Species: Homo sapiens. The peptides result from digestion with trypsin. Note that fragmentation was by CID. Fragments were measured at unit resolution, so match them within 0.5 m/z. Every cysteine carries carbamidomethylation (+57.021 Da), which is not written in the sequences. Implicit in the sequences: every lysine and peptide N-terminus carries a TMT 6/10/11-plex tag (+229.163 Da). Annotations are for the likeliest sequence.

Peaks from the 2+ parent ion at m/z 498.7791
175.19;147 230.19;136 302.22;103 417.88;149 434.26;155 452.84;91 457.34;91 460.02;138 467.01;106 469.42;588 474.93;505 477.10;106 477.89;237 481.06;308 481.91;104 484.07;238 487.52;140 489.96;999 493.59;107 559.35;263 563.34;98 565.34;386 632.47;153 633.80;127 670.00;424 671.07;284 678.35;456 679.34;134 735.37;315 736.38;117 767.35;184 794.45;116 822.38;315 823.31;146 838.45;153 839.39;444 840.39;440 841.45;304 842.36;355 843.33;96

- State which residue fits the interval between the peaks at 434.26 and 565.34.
  A difference of 131.08 is observed; it matches methionine (M), residue mass 131.04.

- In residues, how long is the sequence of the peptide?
  7 residues.

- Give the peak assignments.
  175.19 [y1], 563.34 [y5], 434.26 [b2], 565.34 [b3], 678.35 [b4], 735.37 [b5], 822.38 [b6], 302.22 [y3-17], 794.45 [a6], 489.96 [precursor-18^2], 679.34 [b4 13C], 736.38 [b5 13C], 823.31 [b6 13C]

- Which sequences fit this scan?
    GFMLGSR: 98%